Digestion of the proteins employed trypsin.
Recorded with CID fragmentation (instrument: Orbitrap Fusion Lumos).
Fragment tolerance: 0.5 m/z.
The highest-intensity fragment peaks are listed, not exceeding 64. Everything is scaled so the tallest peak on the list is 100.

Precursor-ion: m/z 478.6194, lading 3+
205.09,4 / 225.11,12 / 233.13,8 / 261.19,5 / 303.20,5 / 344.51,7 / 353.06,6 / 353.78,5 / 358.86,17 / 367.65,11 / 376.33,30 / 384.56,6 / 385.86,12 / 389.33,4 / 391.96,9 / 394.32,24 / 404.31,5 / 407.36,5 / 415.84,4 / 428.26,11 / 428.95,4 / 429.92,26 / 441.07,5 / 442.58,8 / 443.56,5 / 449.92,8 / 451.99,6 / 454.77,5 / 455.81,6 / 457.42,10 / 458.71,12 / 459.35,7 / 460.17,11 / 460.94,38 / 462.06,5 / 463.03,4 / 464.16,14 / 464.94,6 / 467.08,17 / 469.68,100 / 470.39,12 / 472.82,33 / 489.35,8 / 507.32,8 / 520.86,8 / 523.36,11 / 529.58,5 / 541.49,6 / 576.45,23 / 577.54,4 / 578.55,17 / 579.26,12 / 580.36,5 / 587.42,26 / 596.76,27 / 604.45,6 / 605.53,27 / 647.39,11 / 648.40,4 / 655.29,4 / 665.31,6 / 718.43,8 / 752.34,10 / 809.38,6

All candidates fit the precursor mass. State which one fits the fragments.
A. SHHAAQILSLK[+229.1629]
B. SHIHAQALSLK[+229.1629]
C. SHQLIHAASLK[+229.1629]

Option: C; peptide: SHQLIHAASLK[+229.1629].

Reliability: 99%
Annotated peaks: 225.11 = b2 | 358.86 = b6²⁺ | 376.33 = y1 | 394.32 = b7²⁺ | 428.26 = y6²⁺ | 429.92 = b8²⁺ | 472.82 = precursor-H2O³⁺ | 489.35 = y2 | 520.86 = b10-H2O²⁺ | 541.49 = y8²⁺ | 576.45 = y3 | 577.54 = y3 13C | 579.26 = b5 | 580.36 = b5 13C | 605.53 = y9²⁺ | 647.39 = y4 | 648.40 = y4 13C | 718.43 = y5